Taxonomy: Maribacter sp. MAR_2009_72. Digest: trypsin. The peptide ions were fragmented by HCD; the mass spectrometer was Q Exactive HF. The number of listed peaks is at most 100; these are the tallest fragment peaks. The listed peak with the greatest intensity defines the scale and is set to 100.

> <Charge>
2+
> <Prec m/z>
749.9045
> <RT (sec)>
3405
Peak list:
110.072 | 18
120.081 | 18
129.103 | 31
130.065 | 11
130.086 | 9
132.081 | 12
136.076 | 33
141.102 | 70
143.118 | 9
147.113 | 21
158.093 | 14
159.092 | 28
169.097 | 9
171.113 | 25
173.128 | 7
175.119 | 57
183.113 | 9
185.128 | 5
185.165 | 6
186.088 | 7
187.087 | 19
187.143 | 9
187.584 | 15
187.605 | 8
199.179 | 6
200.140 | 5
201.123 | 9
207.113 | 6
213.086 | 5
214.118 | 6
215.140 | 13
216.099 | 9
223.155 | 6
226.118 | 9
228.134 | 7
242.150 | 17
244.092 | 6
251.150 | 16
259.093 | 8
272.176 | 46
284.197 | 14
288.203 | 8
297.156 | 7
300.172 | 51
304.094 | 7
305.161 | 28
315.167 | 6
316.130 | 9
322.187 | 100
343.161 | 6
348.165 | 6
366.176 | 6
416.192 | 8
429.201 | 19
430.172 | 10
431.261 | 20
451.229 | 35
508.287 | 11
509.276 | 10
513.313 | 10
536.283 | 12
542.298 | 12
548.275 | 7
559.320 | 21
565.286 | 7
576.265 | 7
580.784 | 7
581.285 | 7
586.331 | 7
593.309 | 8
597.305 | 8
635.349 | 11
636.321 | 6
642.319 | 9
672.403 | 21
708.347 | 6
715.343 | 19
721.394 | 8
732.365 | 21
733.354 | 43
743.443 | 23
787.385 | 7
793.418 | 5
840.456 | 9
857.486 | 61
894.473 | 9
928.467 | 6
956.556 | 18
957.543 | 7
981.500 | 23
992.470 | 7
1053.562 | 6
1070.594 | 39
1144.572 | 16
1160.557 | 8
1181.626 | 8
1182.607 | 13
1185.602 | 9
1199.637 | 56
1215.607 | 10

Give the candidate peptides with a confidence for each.
LWENVNALQNGLK
Conf.: almost certain
Competing matches: none

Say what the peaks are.
y8 857.49
y11 1199.64
b2 300.17
a2 272.18
y10 1070.59
y1-H2O 129.10
W immonium 159.09
y7 743.44
y5 559.32
y1 147.11
y6 672.40
y4 431.26
y9 956.56
y5-NH3 542.30
int WEN 430.17
y8-NH3 840.46
y1-NH3 130.09
b5 642.32
y11-H2O 1181.63
int ENV 343.16
y10-NH3 1053.56